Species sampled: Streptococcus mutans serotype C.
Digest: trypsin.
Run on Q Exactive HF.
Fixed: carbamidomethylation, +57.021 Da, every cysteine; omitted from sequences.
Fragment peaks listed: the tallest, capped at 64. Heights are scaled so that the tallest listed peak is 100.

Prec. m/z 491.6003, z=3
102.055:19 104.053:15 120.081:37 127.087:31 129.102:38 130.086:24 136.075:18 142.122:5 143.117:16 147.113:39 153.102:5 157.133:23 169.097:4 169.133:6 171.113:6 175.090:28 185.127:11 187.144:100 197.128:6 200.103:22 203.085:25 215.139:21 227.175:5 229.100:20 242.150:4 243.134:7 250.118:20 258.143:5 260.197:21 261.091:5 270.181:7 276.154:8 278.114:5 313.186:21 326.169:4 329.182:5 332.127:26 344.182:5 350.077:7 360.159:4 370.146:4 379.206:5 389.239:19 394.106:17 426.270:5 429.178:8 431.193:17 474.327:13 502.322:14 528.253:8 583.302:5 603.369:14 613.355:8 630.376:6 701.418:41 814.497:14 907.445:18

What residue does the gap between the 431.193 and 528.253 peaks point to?
The step is 97.060; proline (P) has residue mass 97.053 and matches it.

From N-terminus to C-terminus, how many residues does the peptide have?
The peptide is 13 residues long.

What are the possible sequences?
AMEVPMIAQIIEK (confidence 99%)

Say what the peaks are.
y1 147.113 | y2 276.154 | y3 389.239 | y4 502.322 | y5 630.376 | y6 701.418 | y7 814.497 | b2 203.085 | b3 332.127 | b4 431.193 | b5 528.253 | y1-H2O 129.102 | y1-NH3 130.086 | y2-H2O 258.143 | y5-NH3 613.355 | a2 175.090 | int. IAQ 313.186 | int. EVP 326.169 | int. MEV 360.159 | int. IAQI 426.270 | Imm-E 102.055 | Imm-M 104.053

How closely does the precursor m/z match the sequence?
The calculated m/z comes out at 491.5999, for an error of +0.8 ppm.

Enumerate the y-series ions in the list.
y1, y2, y3, y4, y5, y6 and y7.